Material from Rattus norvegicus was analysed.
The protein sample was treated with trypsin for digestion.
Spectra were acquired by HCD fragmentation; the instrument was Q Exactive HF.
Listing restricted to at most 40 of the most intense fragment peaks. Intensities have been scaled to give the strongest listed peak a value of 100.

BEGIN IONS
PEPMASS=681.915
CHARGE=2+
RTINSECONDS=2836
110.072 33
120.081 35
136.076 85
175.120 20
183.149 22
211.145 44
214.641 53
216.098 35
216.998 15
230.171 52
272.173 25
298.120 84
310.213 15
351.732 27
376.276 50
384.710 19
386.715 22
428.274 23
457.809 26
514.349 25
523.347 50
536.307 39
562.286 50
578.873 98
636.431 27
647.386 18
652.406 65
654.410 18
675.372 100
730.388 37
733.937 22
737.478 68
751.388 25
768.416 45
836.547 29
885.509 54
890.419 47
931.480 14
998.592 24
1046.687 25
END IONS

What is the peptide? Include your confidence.
SQTPLVTLFK(tmt)
P(correct): 99%

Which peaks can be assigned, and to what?
y1 (376.276), y2 (523.347), y3 (636.431), y4 (737.478), y5 (836.547), y7 (1046.687), b2 (216.098), int(PLV) (310.213), imm F (120.081), cleaved tag (230.171)

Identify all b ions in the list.
b2.

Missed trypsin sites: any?
None were missed.

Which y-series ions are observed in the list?
y1, y2, y3, y4, y5 and y7.